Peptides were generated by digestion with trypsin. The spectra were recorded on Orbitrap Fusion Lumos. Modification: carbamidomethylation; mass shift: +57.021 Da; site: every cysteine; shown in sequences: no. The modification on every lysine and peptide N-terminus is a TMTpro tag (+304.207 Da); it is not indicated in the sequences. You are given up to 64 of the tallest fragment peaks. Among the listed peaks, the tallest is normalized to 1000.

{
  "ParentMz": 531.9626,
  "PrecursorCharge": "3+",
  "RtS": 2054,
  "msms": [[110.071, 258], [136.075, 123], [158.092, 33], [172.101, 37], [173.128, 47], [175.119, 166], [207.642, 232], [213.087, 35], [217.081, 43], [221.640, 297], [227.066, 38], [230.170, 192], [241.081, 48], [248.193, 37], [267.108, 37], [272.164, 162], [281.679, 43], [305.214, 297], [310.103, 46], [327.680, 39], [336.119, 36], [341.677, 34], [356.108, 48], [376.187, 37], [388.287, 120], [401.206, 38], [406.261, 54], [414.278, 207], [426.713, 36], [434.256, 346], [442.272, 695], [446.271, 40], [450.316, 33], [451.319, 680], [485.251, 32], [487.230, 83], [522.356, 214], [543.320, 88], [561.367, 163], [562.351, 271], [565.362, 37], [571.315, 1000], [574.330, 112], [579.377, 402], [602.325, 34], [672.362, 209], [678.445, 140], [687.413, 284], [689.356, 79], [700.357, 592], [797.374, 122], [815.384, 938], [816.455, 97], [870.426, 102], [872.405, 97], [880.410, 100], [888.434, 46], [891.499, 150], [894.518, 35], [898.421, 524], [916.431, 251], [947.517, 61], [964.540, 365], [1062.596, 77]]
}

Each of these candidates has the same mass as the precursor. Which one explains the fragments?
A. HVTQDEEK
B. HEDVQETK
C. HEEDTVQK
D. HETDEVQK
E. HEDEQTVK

Answer: C, HEEDTVQK.

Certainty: 99%
Peak labels: immonium H (110.07) | DT internal (217.08) | b1 2+ (221.64) | y2-NH3 2+ (281.68) | whole tag (305.21) | b3-H2O 2+ (341.68) | a1 (414.28) | b1 (442.27) | y1 (451.32) | a2 (543.32) | y2-H2O (561.37) | y2-NH3 (562.35) | b2 (571.32) | y2 (579.38) | a3 (672.36) | y3 (678.45) | b3 (700.36) | b4-H2O (797.37) | b4 (815.38) | a5 (888.43) | y5 (894.52) | b5-H2O (898.42) | b5 (916.43)